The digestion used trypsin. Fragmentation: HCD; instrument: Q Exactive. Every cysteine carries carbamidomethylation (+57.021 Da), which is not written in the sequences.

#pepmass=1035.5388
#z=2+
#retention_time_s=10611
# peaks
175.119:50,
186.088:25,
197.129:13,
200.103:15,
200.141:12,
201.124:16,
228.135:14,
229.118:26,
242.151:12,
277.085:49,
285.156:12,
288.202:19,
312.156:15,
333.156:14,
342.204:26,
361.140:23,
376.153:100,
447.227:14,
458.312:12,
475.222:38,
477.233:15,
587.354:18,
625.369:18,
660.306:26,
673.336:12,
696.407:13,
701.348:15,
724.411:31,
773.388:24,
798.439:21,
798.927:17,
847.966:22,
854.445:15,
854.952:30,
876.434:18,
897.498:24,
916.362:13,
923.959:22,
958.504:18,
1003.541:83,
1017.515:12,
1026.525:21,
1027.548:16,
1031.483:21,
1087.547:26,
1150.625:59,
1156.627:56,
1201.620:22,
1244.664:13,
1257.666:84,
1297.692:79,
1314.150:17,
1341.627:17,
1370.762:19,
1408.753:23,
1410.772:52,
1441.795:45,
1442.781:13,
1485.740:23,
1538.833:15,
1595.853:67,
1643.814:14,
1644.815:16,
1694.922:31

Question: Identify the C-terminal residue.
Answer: R, that is, arginine.

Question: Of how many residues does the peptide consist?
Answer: It contains 18 residues.

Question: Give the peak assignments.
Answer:
- 175.119: y1
- 186.088: internal-GQ
- 201.124: internal-EV-CO
- 229.118: internal-EV
- 242.151: internal-QL
- 277.085: b2
- 285.156: internal-VGQ
- 288.202: y2
- 312.156: b3-CH4SO
- 376.153: b3
- 447.227: a4
- 458.312: y4
- 475.222: b4
- 587.354: y5
- 660.306: b6
- 724.411: y6
- 773.388: b7
- 798.439: y14^2
- 847.966: y15^2
- 897.498: y16^2
- 1003.541: precursor-CH4SO^2
- 1026.525: precursor-H2O^2
- 1150.625: y10
- 1297.692: y11
- 1410.772: y12
- 1538.833: y13
- 1595.853: y14
- 1694.922: y15

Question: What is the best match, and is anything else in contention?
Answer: M(ox)EVVGQLFDPTLHEAVLR - high, 99%

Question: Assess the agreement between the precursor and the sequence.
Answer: With a calculated m/z of 1035.5381, the error comes to +0.7 ppm.

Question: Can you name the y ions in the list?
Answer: y1, y2, y4, y5, y6, y10, y11, y12, y13, y14, y15 and y16.

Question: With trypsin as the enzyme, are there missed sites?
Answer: No site was missed.

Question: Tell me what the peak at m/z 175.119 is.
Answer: The peak at m/z 175.119 is y1: the last residue (R), charge 1+.